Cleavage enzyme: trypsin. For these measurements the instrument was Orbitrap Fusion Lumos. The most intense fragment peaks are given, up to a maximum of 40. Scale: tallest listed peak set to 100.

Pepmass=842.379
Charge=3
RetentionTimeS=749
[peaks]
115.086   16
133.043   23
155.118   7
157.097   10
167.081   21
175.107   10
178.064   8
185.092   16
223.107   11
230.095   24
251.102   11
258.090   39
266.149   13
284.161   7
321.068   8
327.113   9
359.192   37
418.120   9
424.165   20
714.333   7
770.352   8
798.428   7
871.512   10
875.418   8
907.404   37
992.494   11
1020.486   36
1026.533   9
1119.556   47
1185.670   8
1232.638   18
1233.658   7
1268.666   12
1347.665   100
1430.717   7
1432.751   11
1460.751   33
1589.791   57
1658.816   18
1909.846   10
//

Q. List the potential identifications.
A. SYAPHVDHIVLDLEC[Carbamidomethyl]C[Carbamidomethyl]PC[Carbamidomethyl]PSVG
Posterior probability: 99%

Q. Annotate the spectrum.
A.
133.043  imm C(cam)
157.097  y2-H2O
167.081  internal PS-H2O
175.107  y2
185.092  internal PS
223.107  a2
230.095  internal C[Carbamidomethyl]P-CO
251.102  b2
258.090  internal C[Carbamidomethyl]P
266.149  internal PSV-H2O
284.161  internal PSV
321.068  internal C[Carbamidomethyl]C[Carbamidomethyl]
359.192  y4
418.120  internal C[Carbamidomethyl]C[Carbamidomethyl]P
770.352  b7
875.418  b15 2+
907.404  b8
992.494  a9
1020.486  b9
1119.556  b10
1232.638  b11
1347.665  b12
1432.751  a13
1460.751  b13
1589.791  b14
1909.846  b16

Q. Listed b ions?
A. b2, b7, b8, b9, b10, b11, b12, b13, b14, b15 and b16.

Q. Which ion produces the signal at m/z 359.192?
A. The signal at m/z 359.192 corresponds to y4, namely the last 4 residues (PSVG), charge 1+.

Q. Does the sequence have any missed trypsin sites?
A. None present.